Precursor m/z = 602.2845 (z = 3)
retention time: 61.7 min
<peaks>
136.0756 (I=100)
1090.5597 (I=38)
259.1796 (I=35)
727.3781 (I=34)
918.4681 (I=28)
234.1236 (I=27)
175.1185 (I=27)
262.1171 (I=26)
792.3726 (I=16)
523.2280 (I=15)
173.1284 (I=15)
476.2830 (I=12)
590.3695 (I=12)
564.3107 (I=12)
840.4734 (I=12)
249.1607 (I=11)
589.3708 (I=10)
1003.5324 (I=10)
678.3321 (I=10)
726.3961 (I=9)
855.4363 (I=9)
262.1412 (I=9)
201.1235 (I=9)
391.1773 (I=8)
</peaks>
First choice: NFNFLYDVNSSIEDK
Chance of being right: 0.90
Modifications: none; Elemental formula: C81H117N19O28; Monoisotopic mass: 1803.8315 Da; Mass error: +0.1 ppm; Matched intensity: 48%; From protein: C-1-tetrahydrofolate synthase, mitochondrial (MIS1, P09440); Organism: Saccharomyces cerevisiae; Neutral mass: 1803.832 Da
Ion assignments:
136.0756: imm. Y
173.1284: int SI-CO
201.1235: int SI
234.1236: a2+
262.1171: b2+
262.1412: y2+
391.1773: y3+
523.2280: b4+
678.3321: y6+
792.3726: y7+

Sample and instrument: The biological material was derived from Saccharomyces cerevisiae. Sample conditions: strain: BY4741; material: cells; genotype: ARD1-protein A tagged; treatment: bait Ard1p (NatA); extract: IgG affinity purification of translating ribosomes (sel-TRAP). Proteins were proteolysed with trypsin. Fragmentation: HCD; instrument: Q Exactive.